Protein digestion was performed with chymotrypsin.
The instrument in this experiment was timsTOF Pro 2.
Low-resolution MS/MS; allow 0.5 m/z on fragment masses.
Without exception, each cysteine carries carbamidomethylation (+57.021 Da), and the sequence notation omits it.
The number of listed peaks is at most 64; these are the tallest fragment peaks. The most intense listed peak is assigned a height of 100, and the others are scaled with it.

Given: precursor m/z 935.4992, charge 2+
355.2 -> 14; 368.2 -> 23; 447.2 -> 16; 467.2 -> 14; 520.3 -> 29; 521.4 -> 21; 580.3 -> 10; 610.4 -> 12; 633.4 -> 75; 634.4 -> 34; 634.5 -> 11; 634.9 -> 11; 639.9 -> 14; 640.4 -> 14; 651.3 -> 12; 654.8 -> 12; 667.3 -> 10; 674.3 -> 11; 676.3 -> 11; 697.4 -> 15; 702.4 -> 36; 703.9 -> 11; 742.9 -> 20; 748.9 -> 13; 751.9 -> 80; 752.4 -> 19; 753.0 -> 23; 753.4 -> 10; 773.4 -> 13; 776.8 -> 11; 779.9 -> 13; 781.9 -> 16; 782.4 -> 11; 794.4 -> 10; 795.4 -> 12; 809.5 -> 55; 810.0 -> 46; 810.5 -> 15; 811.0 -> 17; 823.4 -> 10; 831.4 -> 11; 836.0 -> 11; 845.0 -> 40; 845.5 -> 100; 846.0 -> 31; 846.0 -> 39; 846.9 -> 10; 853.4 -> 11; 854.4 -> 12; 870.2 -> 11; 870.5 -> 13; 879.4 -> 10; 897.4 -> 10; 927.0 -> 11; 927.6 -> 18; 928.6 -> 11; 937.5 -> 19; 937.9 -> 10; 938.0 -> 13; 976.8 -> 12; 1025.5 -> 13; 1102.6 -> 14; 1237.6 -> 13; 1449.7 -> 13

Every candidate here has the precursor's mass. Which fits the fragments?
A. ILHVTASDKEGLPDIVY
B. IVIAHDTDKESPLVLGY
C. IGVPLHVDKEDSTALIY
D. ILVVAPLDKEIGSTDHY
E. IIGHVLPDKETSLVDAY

IIGHVLPDKETSLVDAY, choice E. b and y ions with a match: 6 for A, 3 for B, 8 for C, 3 for D and 17 for E.

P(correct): 0.99
Interpreted peaks: b(8)+ 845.5; b(14)++ 751.9; b(6)+ 633.4; b(15)++ 809.5; b(16)++ 845.0; b(13)++ or a(7)+ 702.4; b(6)+ isotope 634.4; b(5)+ 520.3; y(3)+ 368.2; b(10)+ 1102.6; y(4)+ 467.2; y(11)+ 1237.6; y(9)+ 1025.5; y(13)+ 1449.7; y(8)+ 897.4; y(5)+ 580.3; y(6)+ 667.3; y(8)-H2O+ or y(16)++ 879.4